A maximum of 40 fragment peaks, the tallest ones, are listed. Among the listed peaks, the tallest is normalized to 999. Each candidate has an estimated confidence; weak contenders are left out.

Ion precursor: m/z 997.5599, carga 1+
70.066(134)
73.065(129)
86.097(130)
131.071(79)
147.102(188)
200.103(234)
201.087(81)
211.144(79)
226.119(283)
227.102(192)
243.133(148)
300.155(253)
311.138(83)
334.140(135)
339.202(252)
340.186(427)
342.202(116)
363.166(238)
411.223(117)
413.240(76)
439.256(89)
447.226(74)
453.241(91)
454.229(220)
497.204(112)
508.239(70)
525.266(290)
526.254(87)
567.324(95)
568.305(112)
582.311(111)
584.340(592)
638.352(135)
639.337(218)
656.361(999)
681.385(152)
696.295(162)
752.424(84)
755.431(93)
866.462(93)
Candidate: LEVPEINAL (90%)
Mods: none
Precursor mass error: +3.5 ppm
Matched intensity: 47%
Stretches of unproven order: L1-E2, N7-A8
Fragment matches: 70.066 [P immonium]; 86.097 [L/I immonium]; 243.133 [b2]; 340.186 [int PEI]; 342.202 [b3]; 413.240 [y4-NH3]; 439.256 [b4]; 454.229 [int PEIN]; 525.266 [int PEINA]; 568.305 [b5]; 638.352 [y6-H2O]; 639.337 [y6-NH3]; 656.361 [y6]; 681.385 [b6]; 755.431 [y7]; 866.462 [b8]

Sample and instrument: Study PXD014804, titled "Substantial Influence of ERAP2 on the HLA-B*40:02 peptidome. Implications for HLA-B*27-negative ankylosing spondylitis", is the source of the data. Sample species: Homo sapiens. Sample details: strain: HMy2.C1R transfected with HLA-B*40:02; material: B lymphoblastoid cells; extract: HLA class I-bound peptides (W6/32 immunoaffinity, acid elution). The experiment did not involve protease digestion of the sample. Instrument used: Q Exactive. Fragmentation used: HCD.